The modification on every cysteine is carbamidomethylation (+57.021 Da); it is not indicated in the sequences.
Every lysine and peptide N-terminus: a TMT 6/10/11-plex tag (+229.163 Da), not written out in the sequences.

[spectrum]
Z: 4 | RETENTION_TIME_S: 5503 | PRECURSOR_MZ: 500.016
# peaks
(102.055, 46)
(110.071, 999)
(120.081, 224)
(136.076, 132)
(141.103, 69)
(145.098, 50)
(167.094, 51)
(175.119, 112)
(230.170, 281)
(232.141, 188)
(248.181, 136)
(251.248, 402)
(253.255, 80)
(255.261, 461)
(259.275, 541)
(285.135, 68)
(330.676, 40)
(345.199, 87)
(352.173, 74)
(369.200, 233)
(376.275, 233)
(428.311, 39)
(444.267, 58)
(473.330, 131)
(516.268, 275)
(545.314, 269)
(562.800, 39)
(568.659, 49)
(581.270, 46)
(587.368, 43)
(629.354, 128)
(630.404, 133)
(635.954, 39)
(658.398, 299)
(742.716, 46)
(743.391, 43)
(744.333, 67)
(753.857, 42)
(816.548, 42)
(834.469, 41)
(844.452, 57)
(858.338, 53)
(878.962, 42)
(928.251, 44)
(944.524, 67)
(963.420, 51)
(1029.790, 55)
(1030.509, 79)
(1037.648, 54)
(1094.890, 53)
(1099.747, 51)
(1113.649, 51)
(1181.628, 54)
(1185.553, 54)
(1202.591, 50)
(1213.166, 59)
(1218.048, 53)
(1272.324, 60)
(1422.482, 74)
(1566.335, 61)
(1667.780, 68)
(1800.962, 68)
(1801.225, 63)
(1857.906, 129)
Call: DVTLHTATGENLFHGR
Estimated confidence: almost certain
Intensity explained: 47%
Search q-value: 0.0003
Precursor neutral mass: 1996.035 Da
Stretches of unproven order: T6-A7, T8-E10
Matched peaks: 175.119 y1 | 232.141 y2 | 369.200 y3 | 516.268 y4 | 629.354 y5 | 743.391 y6 | 1030.509 y9 | 1202.591 y11 | 345.199 b1 | 444.267 b2 | 545.314 b3 | 658.398 b4 | 352.173 y3-NH3 | 630.404 a4 | 285.135 int(FH) | 102.055 Imm-E | 110.071 Imm-H | 120.081 Imm-F | 230.170 cleaved tag

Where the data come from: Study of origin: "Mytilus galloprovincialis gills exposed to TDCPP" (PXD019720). Source species: Mytilus galloprovincialis. Sample conditions: run type: fraction series; material: gills; mixed conditions: control, solvent control (acetone) and TDCPP 10 µg/L at 7 and 28 days; extract: high pH reversed-phase peptide fraction; fraction: fraction 6. Digestion of the proteins employed trypsin. The instrument was LTQ Orbitrap Elite.